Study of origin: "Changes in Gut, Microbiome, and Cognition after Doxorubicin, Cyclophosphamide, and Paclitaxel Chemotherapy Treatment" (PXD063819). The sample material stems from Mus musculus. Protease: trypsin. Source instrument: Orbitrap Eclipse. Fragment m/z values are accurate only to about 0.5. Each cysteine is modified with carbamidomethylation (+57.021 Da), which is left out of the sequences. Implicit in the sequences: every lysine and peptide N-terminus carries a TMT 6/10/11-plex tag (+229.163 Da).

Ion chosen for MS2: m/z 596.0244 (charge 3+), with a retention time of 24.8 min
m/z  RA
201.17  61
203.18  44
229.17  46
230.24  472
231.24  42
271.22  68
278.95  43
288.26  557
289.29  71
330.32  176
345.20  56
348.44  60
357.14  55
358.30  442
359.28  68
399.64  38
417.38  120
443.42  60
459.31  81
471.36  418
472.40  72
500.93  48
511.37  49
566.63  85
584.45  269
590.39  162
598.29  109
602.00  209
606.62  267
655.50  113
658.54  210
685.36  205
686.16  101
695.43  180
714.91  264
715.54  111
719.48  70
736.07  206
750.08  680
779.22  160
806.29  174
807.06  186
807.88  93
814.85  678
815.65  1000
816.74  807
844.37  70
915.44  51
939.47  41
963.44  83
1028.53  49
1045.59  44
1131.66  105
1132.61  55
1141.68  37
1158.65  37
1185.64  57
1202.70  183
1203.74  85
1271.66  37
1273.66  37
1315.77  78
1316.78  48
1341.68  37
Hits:
#1 QLIAGGNKEELR | 99%
Modified residues: only the fixed ones; Calculated monoisotopic mass: 1785.0514 Da; Share of listed intensity explained: 48%; Bonds covered: 7 of 11; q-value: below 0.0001; Protein match: Phosphopentomutase (Pgm2, Q7TSV4); Neutral mass: 1785.051 Da; Residues the ladder does not order: G5-E9
Fragment matches:
  271.22 y2-NH3
  288.26 y2
  330.32 a1
  358.30 b1
  359.28 b1 13C
  417.38 y3
  443.42 a2
  471.36 b2
  472.40 b2 13C
  566.63 y8²⁺
  584.45 b3
  590.39 prec-H2O³⁺
  602.00 y9²⁺
  655.50 b4
  658.54 y10²⁺
  685.36 b9²⁺
  695.43 b5-NH3
  714.91 y11²⁺
  750.08 b10²⁺
  806.29 b11²⁺
  1131.66 y8
  1132.61 y8 13C
  1202.70 y9
  1203.74 y9 13C
  1315.77 y10
  1316.78 y10 13C